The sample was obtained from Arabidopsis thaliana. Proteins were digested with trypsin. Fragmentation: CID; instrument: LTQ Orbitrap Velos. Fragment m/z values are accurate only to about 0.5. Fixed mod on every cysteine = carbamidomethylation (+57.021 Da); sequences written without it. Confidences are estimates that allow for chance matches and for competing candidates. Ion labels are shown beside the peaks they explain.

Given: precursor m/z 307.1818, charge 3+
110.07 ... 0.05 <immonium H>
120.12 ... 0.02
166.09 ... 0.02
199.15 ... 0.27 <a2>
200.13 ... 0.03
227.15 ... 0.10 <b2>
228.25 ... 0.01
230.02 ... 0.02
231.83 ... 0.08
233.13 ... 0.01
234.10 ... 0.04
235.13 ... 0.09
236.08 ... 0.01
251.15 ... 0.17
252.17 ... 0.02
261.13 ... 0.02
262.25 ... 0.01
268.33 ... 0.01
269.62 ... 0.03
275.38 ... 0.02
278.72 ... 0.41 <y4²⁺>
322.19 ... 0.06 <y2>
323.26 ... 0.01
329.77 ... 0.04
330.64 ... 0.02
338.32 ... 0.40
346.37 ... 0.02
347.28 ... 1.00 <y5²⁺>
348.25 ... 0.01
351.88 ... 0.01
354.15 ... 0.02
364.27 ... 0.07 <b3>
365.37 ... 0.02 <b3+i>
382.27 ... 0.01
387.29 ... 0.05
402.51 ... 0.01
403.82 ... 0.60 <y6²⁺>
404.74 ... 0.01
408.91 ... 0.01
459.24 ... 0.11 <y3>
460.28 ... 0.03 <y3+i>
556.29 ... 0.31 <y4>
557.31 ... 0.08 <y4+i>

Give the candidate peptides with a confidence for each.
LLHPHFR
Assignment confidence: 0.99

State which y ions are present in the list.
y2, y3, y4, y5 and y6.

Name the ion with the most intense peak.
Assignment for m/z 347.28: y5²⁺, i.e. the last 5 residues (HPHFR), charge 2+.

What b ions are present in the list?
b2 and b3.

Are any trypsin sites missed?
Count: 0.